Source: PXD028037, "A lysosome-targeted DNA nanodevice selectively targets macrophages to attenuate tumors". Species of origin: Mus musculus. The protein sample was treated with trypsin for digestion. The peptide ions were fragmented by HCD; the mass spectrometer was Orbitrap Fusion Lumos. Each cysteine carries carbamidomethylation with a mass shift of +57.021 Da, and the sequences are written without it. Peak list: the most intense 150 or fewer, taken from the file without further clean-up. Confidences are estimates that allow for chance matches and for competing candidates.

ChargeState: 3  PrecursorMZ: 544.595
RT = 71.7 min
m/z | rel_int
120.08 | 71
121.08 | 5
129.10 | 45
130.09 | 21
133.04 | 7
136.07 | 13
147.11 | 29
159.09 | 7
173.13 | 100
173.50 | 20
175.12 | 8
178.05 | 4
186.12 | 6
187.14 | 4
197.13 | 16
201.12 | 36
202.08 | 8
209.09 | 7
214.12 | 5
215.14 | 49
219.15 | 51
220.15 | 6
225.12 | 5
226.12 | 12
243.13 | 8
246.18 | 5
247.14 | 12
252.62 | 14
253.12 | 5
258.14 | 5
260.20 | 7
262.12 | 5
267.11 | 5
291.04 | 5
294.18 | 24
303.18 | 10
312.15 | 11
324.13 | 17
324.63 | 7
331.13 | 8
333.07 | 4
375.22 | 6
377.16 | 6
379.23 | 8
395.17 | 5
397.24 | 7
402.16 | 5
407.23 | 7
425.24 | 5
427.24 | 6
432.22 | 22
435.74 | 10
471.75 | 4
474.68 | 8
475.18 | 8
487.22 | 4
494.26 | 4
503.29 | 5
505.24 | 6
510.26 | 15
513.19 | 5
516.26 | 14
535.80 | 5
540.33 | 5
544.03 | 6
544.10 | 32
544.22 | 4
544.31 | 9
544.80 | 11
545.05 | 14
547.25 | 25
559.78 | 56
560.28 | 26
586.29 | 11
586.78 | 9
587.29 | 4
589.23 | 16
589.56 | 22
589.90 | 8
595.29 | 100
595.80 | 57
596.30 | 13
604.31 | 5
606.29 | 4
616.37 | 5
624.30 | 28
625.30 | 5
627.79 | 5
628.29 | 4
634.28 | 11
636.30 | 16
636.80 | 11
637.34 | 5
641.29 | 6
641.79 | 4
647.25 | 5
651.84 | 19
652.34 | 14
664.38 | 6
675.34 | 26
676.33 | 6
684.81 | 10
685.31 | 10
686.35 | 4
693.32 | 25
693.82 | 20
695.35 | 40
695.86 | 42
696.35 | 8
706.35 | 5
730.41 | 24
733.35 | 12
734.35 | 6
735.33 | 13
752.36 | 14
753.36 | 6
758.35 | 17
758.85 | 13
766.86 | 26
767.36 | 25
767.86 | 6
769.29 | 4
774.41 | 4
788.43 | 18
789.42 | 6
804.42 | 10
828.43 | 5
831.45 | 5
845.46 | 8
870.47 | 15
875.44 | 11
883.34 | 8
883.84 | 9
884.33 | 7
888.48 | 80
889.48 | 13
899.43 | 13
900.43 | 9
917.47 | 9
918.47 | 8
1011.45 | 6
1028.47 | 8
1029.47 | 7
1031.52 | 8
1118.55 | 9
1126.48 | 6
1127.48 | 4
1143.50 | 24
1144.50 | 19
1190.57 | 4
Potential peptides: {"VFNKDEFQNSEFK": 0.99}
PTMs: none
Calculated mass: 1630.7627 Da
Intensity explained: 30%
Bonds covered: 11 of 12
From protein: Interferon-induced protein with tetratricopeptide repeats 2 (Ifit2, Q64112)
Protein positions: 38-50
Observed mass: 1630.763 Da
Order not fixed by the main ion series: S10-E11
Peak identities: 120.08 = Imm-F, 219.15 = a2, 129.10 = y1-H2O, 147.11 = y1, 624.30 = y5, 766.86 = y12^2+, 693.32 = y11^2+, 767.36 = y12^2+ 13C, 294.18 = y2, 1143.50 = y9, 130.09 = y1-NH3, 693.82 = y11^2+ 13C, 1144.50 = y9 13C, 758.35 = y12-NH3^2+, 636.30 = y10^2+, 510.26 = y4, 752.36 = y6, 758.85 = y12-NH3^2+ 13C, 899.43 = y7, 735.33 = y6-NH3, 733.35 = b6, 247.14 = b2, 636.80 = y10^2+ 13C, 684.81 = y11-NH3^2+, 685.31 = y11-NH3^2+ 13C, 900.43 = y7 13C, 331.13 = int NSE, 1028.47 = y8, 1029.47 = y8 13C, 734.35 = b6 13C, 220.15 = a2 13C, 1011.45 = y8-NH3, 767.86 = y12^2+ 13C2, 121.08 = Imm-F 13C, 604.31 = b5, 625.30 = y5 13C, 627.79 = y10-NH3^2+, 606.29 = y5-H2O, 628.29 = y10-NH3^2+ 13C
Apparently also in the isolation window: ELSLASNELKDEGAR, charge 3, m/z 544.61; its peaks: 175.12 = y1, 243.13 = b2, 303.18 = y3, 432.22 = y4, 547.25 = y5, 675.34 = y6, 788.43 = y7, 917.47 = y8, 1031.52 = y9, 1118.55 = y10